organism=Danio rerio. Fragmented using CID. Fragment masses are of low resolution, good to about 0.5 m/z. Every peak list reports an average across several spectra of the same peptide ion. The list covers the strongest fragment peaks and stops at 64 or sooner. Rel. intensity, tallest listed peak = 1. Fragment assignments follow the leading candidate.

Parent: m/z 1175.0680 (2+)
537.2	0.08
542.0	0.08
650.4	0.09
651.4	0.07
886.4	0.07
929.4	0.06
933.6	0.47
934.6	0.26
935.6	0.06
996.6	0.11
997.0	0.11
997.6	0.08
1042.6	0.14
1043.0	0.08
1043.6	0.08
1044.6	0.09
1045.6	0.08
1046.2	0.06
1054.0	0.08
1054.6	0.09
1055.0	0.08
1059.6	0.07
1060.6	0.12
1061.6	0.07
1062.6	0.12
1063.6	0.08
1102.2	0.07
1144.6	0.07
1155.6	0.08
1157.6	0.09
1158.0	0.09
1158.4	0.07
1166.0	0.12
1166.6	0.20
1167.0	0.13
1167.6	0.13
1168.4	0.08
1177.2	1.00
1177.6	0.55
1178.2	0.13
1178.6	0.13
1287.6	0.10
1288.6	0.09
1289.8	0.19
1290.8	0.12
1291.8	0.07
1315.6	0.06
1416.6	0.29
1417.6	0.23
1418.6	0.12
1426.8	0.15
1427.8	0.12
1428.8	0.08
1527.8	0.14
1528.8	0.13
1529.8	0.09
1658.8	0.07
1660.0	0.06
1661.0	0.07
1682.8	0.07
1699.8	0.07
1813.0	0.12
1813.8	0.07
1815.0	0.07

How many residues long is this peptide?
The peptide is 20 residues long.

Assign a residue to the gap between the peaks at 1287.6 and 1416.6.
Subtraction gives 129.0, which matches the residue mass of glutamate (E) (129.0).

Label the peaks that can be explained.
537.2  y4
650.4  y5
933.6  y8
934.6  y8 M+1
996.6  y17++
1042.6  b9-H2O
1044.6  y9-H2O
1054.0  y18++
1060.6  b9
1061.6  b9 M+1
1062.6  y9
1063.6  y9 M+1
1102.2  b19++
1155.6  b10-H2O
1166.0  parent-H2O++
1287.6  b11
1288.6  b11 M+1
1289.8  y11
1290.8  y11 M+1
1416.6  b12
1417.6  b12 M+1
1426.8  y12
1427.8  y12 M+1
1527.8  y13
1528.8  y13 M+1
1658.8  y14
1660.0  y14 M+1
1682.8  b15-NH3
1699.8  b15
1813.0  b16
1813.8  b16 M+1

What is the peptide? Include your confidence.
IEDMAMMTHLNEPSVLYNLK
Confidence: very high

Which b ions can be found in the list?
b9, b11, b12, b15, b16 and b19.

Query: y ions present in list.
y4, y5, y8, y9, y11, y12, y13, y14, y17 and y18.

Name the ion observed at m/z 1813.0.
At m/z 1813.0: b16, corresponding to the first 16 residues (IEDMAMMTHLNEPSVL), charge 1+.